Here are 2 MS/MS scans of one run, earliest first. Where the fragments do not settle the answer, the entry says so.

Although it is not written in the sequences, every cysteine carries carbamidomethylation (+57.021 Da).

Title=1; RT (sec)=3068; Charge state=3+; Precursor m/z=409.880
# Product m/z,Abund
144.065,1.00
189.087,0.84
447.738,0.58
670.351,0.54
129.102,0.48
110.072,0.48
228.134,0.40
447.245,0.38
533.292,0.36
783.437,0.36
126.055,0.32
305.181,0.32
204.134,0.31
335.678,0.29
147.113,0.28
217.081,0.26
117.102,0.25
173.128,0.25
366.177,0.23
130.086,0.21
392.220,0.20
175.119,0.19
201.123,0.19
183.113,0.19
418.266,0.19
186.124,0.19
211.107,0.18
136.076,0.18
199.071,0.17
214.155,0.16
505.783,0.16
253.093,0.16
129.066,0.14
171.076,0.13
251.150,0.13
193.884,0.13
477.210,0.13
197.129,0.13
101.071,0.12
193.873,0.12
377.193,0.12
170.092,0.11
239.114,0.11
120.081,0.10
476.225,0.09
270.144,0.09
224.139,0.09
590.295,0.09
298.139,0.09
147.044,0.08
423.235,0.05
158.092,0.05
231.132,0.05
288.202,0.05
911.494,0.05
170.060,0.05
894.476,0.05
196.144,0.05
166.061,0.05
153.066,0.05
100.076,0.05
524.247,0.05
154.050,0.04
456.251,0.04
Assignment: DTVQIHDITGK isolated at M+1 (90%)
Peak assignments:
101.071: imm. Q
110.072: imm. H
129.102: y_1-H2O
130.086: y_1-NH3
147.113: y_1
186.124: y_2-H2O
189.087: a_2
199.071: b_2-H2O
201.123: y_4-NH3^2
204.134: y_2
217.081: b_2
228.134: internal-VQ
251.150: internal-IH
253.093: internal-HD
298.139: b_3-H2O
305.181: y_3
335.678: y_6^2
366.177: internal-IHD
392.220: y_7^2
418.266: y_4
447.245: y_8-H2O^2
447.738: y_8-NH3^2
456.251: y_8^2
505.783: y_9^2
533.292: y_5
670.351: y_6
783.437: y_7
894.476: y_8-NH3
911.494: y_8

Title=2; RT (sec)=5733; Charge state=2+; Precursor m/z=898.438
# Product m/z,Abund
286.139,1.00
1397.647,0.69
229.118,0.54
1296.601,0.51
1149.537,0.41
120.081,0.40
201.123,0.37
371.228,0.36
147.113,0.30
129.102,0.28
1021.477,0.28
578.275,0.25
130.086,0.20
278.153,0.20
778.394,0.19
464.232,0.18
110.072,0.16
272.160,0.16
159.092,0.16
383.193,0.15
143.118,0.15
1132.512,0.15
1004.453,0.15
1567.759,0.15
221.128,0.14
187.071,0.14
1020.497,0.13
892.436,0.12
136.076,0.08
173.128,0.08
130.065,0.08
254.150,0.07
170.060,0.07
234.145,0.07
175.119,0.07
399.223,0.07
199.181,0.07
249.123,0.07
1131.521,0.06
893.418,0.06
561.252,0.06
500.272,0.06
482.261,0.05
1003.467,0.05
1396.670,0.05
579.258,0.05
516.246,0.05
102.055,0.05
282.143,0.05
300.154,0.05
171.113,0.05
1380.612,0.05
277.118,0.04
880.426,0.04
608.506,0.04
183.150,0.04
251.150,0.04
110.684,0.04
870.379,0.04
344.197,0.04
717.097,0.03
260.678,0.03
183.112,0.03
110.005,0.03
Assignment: VEGLTFQQN[+0.9840]SLNWMK (80%); VEGLTFQQ[+0.9840]NSLNWMK (15%)
The doubt is over which residue is modified.
Peak assignments (first sequence):
102.055: imm. E
120.081: imm. F
129.102: y_1-H2O
130.086: y_1-NH3
143.118: internal-GL-CO
147.113: y_1
159.092: imm. W
171.113: internal-GL
187.071: internal-EG
201.123: a_2
221.128: internal-TF-CO
229.118: b_2
249.123: internal-TF
254.150: internal-GLT-H2O
272.160: internal-GLT
278.153: y_2
282.143: internal-EGL-H2O
286.139: b_3
300.154: internal-EGL
371.228: a_4
399.223: b_4
464.232: y_3
482.261: b_5-H2O
500.272: b_5
561.252: y_4-NH3
578.275: y_4
778.394: y_6
893.418: y_7
1003.467: y_8-H2O
1004.453: y_8-NH3
1021.477: y_8
1131.521: y_9-H2O
1132.512: y_9-NH3
1149.537: y_9
1296.601: y_10
1380.612: y_11-NH3
1397.647: y_11
1567.759: y_13

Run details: Sample organism: Homo sapiens. Sample conditions: extract: depleted plasma, basic reversed-phase peptide fraction; fraction: 5. The peptides come from proteins digested with trypsin. Fragmentation used: HCD.